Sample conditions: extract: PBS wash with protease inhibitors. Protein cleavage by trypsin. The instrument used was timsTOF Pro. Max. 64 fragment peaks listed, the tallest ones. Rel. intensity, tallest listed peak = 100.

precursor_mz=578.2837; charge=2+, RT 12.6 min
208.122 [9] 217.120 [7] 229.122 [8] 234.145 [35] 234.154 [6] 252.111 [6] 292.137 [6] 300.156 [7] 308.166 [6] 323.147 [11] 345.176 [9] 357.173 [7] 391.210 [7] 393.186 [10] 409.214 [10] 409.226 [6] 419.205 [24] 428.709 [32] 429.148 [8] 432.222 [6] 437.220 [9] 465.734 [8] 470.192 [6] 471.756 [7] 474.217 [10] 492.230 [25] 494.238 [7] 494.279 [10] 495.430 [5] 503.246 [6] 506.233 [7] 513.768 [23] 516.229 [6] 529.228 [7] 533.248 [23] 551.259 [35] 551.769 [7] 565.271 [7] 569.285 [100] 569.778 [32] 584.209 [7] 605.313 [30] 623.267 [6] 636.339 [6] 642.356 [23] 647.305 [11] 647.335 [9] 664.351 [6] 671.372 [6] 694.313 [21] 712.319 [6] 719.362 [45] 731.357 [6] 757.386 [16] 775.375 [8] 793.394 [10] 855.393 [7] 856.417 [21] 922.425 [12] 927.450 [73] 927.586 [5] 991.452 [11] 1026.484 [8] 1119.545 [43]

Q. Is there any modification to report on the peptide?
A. None to report.

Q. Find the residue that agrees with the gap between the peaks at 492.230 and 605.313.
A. Peak-to-peak difference 113.083; matches leucine or isoleucine (L/I), residue mass 113.084.

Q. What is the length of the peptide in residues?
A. Residues: 10.

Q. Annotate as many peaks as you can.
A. y2 at 234.145 | y4 at 492.230 | y5 at 605.313 | y6 at 719.362 | y7 at 856.417 | y7^2 at 428.709 | y8 at 927.450 | y9^2 at 513.768 | b2 at 229.122 | b3 at 300.156 | b4 at 437.220 | b5 at 551.259 | b6 at 664.351 | b7 at 793.394 | b8 at 922.425 | y2-NH3 at 217.120 | y3-H2O at 345.176 | y4-H2O at 474.217 | b4-H2O at 419.205 | b5-H2O at 533.248 | b6-NH3 at 647.305 | b7-H2O at 775.375 | b9-H2O at 991.452 | precursor-H2O^2 at 569.285 | precursor-NH3^2 at 569.778 | internal-HN at 252.111 | internal-AHN at 323.147 | internal-HNLE at 494.238

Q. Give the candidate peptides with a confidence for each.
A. EVAHNLEESK
Match confidence: 99%

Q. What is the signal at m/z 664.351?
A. The ion observed at m/z 664.351 is b6. It represents the first 6 residues (EVAHNL), charge 1+.

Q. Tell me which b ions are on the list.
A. b2, b3, b4, b5, b6, b7 and b8.

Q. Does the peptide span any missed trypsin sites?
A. There are none.

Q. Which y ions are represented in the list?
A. y2, y4, y5, y6, y7, y8 and y9.